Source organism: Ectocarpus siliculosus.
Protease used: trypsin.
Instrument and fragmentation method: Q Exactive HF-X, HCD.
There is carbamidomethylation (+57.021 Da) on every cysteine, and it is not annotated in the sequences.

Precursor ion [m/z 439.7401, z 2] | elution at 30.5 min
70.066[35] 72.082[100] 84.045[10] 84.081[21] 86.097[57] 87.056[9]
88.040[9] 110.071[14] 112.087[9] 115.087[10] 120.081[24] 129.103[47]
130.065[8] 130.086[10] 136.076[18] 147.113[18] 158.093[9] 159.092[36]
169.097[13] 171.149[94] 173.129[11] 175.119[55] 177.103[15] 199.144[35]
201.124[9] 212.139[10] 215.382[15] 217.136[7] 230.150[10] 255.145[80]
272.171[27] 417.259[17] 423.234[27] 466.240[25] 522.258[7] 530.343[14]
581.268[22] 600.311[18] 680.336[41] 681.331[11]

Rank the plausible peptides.
VVVDYQR - 0.95

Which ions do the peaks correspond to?
72.082: imm. V, 84.045: imm. Q-17, 88.040: imm. D, 112.087: imm. R-17, 136.076: imm. Y, 158.093: y1-17, 171.149: a2, 175.119: y1, 199.144: b2, 466.240: y3, 581.268: y4, 680.336: y5